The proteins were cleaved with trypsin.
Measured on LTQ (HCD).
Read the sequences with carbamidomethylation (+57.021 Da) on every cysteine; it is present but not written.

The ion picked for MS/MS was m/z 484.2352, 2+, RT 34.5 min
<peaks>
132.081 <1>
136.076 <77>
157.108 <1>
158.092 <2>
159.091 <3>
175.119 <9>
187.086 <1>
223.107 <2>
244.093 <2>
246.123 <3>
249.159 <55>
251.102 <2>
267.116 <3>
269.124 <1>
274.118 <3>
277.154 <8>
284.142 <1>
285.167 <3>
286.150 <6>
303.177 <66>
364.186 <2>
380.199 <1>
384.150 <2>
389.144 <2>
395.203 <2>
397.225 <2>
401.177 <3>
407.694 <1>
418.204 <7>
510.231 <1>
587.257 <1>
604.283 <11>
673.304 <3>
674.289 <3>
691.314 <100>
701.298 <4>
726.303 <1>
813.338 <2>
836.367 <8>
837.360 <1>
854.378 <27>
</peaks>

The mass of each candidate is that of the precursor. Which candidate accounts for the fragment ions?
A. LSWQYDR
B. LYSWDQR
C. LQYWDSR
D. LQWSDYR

Pick B, LYSWDQR.

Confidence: 99%
Fragment ions:
- y5, 691.314
- Imm-Y, 136.076
- y2, 303.177
- a2, 249.159
- y6, 854.378
- y4, 604.283
- y1, 175.119
- b2, 277.154
- y6-H2O, 836.367
- y3, 418.204
- y2-NH3, 286.150
- int(SW-CO), 246.123
- int(SW), 274.118
- y3-NH3, 401.177
- Imm-W, 159.091
- y5-H2O, 673.304
- y5-NH3, 674.289
- y2-H2O, 285.167
- int(YS-CO), 223.107
- int(YS), 251.102
- y1-NH3, 158.092
- int(DQ), 244.093
- b3, 364.186
- int(SWD), 389.144
- y4-NH3, 587.257
- y1-H2O, 157.108